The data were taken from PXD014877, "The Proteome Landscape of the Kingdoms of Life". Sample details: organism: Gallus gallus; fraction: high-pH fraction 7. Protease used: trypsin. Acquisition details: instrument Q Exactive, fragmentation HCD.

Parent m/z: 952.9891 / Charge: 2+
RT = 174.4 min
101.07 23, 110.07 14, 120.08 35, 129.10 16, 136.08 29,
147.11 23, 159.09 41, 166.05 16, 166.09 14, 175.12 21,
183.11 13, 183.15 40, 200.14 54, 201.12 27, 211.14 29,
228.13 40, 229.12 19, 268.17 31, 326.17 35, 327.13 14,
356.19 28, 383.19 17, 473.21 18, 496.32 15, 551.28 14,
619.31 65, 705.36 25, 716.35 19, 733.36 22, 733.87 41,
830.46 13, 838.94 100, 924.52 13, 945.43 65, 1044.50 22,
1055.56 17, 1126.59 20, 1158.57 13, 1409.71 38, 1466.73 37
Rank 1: DLPLGPADAMELADHLVK [very strong]
PTMs: none
Matched intensity: 43%
Cleavages seen: 9 of 17
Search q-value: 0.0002
Neutral mass: 1903.964 Da
Identified fragments: y1+ at 147.11, y4+ at 496.32, y8+ at 924.52, y9+ at 1055.56, y10+ at 1126.59, y13+ at 1409.71, y13++ at 705.36, y14+ at 1466.73, y14++ at 733.87, y16++ at 838.94, b2+ at 229.12, b3+ at 326.17, y1-H2O+ at 129.10, a2+ at 201.12, int(PLG) at 268.17, int(PLGPAD) at 551.28, imm. H at 110.07
Apparently also in the isolation window: NIQVDEANLLTWQGLIVPDNPPYDK, 3+, precursor 951.49. Ions: b2+ at 228.13, b3+ at 356.19, y5+ at 619.31, y6+ at 733.36, y8+ at 945.43, y9+ at 1044.50